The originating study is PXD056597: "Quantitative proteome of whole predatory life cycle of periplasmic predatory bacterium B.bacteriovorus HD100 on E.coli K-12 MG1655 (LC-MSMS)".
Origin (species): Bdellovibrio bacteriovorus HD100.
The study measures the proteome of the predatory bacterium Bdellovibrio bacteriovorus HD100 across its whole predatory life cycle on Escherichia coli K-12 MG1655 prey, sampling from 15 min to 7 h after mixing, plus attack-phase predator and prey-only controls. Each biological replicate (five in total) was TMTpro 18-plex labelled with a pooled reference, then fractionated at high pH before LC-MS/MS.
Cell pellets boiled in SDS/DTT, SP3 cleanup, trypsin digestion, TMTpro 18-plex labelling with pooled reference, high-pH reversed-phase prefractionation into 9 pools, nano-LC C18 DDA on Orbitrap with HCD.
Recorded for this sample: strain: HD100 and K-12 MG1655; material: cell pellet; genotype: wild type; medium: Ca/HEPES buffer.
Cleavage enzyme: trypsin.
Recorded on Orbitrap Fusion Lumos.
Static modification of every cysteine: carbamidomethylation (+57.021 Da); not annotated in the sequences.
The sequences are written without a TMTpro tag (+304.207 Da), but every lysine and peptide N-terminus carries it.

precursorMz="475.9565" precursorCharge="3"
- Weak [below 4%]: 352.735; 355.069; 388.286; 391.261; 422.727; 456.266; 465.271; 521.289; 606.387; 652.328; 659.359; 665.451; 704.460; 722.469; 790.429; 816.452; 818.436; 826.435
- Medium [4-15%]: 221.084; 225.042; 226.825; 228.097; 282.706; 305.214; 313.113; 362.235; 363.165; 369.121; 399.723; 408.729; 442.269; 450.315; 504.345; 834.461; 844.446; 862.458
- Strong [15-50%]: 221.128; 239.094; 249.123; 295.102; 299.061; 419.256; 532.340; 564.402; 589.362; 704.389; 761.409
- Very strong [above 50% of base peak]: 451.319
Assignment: GGLGDGTLK - 0.99
Modifications: only the fixed ones
Elemental formula: C50[13C]14H110N12[15N]4O19
Explained intensity: 63%
Bond coverage: 8 of 8
Protein: Tryptophan--tRNA ligase (trpS, Q6MQG1)
Protein positions: 265-273
Stretches of unproven order: none
Labelled peaks: {"282.706": "y2^2", "305.214": "whole tag", "352.735": "y4-18^2", "362.235": "b1", "391.261": "a2", "419.256": "b2", "451.319": "y1", "504.345": "a3", "532.340": "b3", "564.402": "y2", "589.362": "b4", "665.451": "y3", "704.389": "b5", "704.460": "y4-18", "722.469": "y4", "761.409": "b6", "834.461": "a7", "844.446": "b7-18", "862.458": "b7"}